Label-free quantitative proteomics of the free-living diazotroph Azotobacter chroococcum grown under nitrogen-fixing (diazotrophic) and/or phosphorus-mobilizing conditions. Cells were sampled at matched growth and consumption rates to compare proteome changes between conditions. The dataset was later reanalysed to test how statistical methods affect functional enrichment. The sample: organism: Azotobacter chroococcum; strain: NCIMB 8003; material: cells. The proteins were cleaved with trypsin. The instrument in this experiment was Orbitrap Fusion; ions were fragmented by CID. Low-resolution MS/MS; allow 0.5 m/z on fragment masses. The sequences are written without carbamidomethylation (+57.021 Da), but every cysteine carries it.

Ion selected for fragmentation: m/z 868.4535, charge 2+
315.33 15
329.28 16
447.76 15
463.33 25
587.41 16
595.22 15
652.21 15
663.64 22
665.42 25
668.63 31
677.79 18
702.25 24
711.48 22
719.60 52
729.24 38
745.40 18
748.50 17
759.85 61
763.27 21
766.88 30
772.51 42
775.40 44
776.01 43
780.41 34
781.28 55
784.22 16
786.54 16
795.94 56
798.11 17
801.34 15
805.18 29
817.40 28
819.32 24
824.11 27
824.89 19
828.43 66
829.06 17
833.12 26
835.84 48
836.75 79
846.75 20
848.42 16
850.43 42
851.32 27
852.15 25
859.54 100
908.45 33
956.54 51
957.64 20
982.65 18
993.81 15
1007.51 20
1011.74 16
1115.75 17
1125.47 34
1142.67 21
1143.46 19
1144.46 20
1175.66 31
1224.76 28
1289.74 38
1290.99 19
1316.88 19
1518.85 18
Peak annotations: a3 or y3-18 at 315.33 | b7 at 729.24 | b13^2 at 759.85 | y6-17 at 763.27 | y13^2 at 775.40 | y6 at 780.41 | y14-18^2 at 824.11 | b8 at 828.43 | y14^2 at 833.12 | p-18^2 at 859.54 | y7 at 908.45 | b9 at 956.54 | b9 isotope at 957.64 | y8 at 1007.51 | b10 at 1142.67 | b11 at 1289.74 | b13 at 1518.85
Putative peptide: ADREVGTVKWFNDAK
Estimated confidence: very high
Modifications: none
Elemental formula: C77H118N22O24
Error: +13.5 ppm
Intensity explained: 34%
Cleavages seen: 8 of 14
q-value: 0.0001
Precursor neutral mass: 1734.892 Da
Stretches of unproven order: R3-T7, N12-D13, A14-K15